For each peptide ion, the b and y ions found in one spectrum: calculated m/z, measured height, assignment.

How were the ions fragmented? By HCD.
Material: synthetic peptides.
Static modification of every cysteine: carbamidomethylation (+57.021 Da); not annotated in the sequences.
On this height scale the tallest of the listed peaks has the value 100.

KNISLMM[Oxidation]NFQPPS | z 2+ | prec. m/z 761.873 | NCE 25
(106.050 1) <y1>
(203.103 21) <y2>
(300.155 100) <y3>
(356.229 2) <b3>
(428.214 1) <y4>
(548.270 2) <b9^2>
(556.345 2) <b5>
(612.299 3) <b10^2>
(660.826 4) <b11^2>
(834.421 2) <b7>
(948.464 1) <b8>
(1095.533 4) <b9>
(1223.591 38) <b10>

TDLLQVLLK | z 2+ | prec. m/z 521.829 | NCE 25
(147.113 18) <y1>
(217.082 84) <b2>
(260.197 19) <y2>
(300.708 1) <y5^2>
(330.166 52) <b3>
(357.250 1) <y6^2>
(373.281 13) <y3>
(413.792 19) <y7^2>
(443.250 11) <b4>
(471.305 1) <y8^2>
(472.349 19) <y4>
(571.309 4) <b5>
(600.408 75) <y5>
(670.377 6) <b6>
(713.492 94) <y6>
(783.461 7) <b7>
(826.576 100) <y7>
(896.545 4) <b8>
(941.603 19) <y8>

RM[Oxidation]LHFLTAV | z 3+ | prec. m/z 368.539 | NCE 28
(118.086 67) <y1>
(189.123 10) <y2>
(277.647 68) <b4^2>
(344.195 11) <y6^2>
(351.181 92) <b5^2>
(407.723 24) <b6^2>
(458.247 9) <b7^2>
(493.766 5) <b8^2>
(554.287 100) <b4>
(701.355 23) <b5>

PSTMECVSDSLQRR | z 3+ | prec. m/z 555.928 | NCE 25
(175.119 5) <y1>
(185.092 25) <b2>
(286.140 6) <b3>
(330.201 18) <y5^2>
(417.180 3) <b4>
(431.230 2) <y7^2>
(480.765 4) <y8^2>
(546.223 5) <b5>
(560.780 16) <y9^2>
(625.301 35) <y10^2>
(659.395 3) <y5>
(690.822 28) <y11^2>
(741.345 90) <y12^2>
(746.332 4) <b13^2>
(784.861 100) <y13^2>
(1007.381 3) <b9>

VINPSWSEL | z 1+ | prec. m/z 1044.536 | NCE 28
(213.160 6) <b2>
(261.145 2) <y2>
(327.203 21) <b3>
(348.177 2) <y3>
(424.255 3) <b4>
(511.287 12) <b5>
(534.256 9) <y4>
(621.288 2) <y5>
(697.367 13) <b6>
(718.341 100) <y6>
(784.399 7) <b7>
(832.384 21) <y7>
(913.441 8) <b8>

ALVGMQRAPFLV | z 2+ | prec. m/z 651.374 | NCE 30
(118.086 13) <y1>
(185.128 76) <b2>
(231.170 32) <y2>
(284.197 16) <b3>
(341.218 9) <b4>
(414.231 14) <b8^2>
(462.758 13) <b9^2>
(475.292 11) <y4>
(536.292 20) <b10^2>
(702.430 18) <y6>
(756.419 17) <b7>
(827.456 30) <b8>
(830.488 26) <y7>
(961.529 13) <y8>
(1018.550 100) <y9>
(1071.577 67) <b10>
(1117.619 38) <y10>
(1184.661 10) <b11>

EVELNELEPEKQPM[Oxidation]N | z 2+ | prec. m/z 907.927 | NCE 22
(133.061 1) <y1>
(229.118 2) <b2>
(280.096 2) <y2>
(358.161 9) <b3>
(377.149 100) <y3>
(471.245 5) <b4>
(505.208 7) <y4>
(585.288 5) <b5>
(633.302 10) <y5>
(672.809 1) <y11^2>
(714.330 13) <b6>
(719.857 2) <b12^2>
(729.351 5) <y12^2>
(762.345 1) <y6>
(768.383 2) <b13^2>
(793.872 5) <y13^2>
(827.415 12) <b7>
(841.901 11) <b14^2>
(859.398 90) <y7>
(956.457 29) <b8>
(988.440 20) <y8>
(1053.510 1) <b9>
(1101.525 10) <y9>
(1182.552 3) <b10>
(1230.567 5) <y10>
(1310.647 4) <b11>
(1344.610 6) <y11>
(1438.706 31) <b12>
(1457.694 1) <y12>
(1586.737 1) <y13>

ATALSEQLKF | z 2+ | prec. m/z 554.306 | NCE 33
(166.086 25) <y1>
(173.092 73) <b2>
(244.129 20) <b3>
(294.181 64) <y2>
(357.213 7) <b4>
(376.203 2) <y6^2>
(407.265 19) <y3>
(432.745 4) <y7^2>
(444.245 2) <b5>
(471.766 1) <b9^2>
(518.787 1) <y9^2>
(535.324 13) <y4>
(573.288 1) <b6>
(664.366 18) <y5>
(701.346 3) <b7>
(751.398 100) <y6>
(814.430 3) <b8>
(864.483 54) <y7>
(935.520 68) <y8>
(1036.567 4) <y9>

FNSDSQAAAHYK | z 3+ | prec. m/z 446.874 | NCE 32
(147.113 22) <y1>
(224.121 4) <y3^2>
(259.640 5) <y4^2>
(262.119 47) <b2>
(295.158 11) <y5^2>
(310.176 67) <y2>
(330.677 6) <y6^2>
(349.151 8) <b3>
(394.706 2) <y7^2>
(438.222 10) <y8^2>
(447.235 65) <y3>
(464.178 13) <b4>
(495.736 4) <y9^2>
(518.272 59) <y4>
(539.252 8) <y10^2>
(551.210 11) <b5>
(589.309 87) <y5>
(596.273 3) <y11^2>
(660.346 100) <y6>
(679.268 4) <b6>
(750.305 2) <b7>
(788.405 10) <y7>
(875.437 21) <y8>
(990.464 10) <y9>
(1077.496 2) <y10>

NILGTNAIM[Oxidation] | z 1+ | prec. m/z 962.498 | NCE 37
(166.053 82) <y1>
(228.134 100) <b2>
(279.137 55) <y2>
(341.218 30) <b3>
(350.174 6) <y3>
(398.240 6) <b4>
(684.367 10) <b7>
(797.452 15) <b8>

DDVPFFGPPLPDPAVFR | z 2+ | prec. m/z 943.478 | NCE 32
(175.119 6) <y1>
(231.061 6) <b2>
(322.187 8) <y2>
(330.130 7) <b3>
(427.182 7) <b4>
(457.758 1) <y8^2>
(492.293 1) <y4>
(506.285 1) <y9^2>
(554.811 46) <y10^2>
(574.251 3) <b5>
(583.322 2) <y11^2>
(589.346 100) <y5>
(656.856 1) <y12^2>
(704.373 1) <y6>
(721.319 2) <b6>
(730.390 1) <y13^2>
(778.341 1) <b7>
(778.917 8) <y14^2>
(801.425 24) <y7>
(914.509 3) <y8>
(1011.562 17) <y9>
(1085.530 1) <b10>
(1108.615 42) <y10>
(1165.636 52) <y11>
(1312.705 17) <y12>
(1459.773 4) <y13>
(1556.826 5) <y14>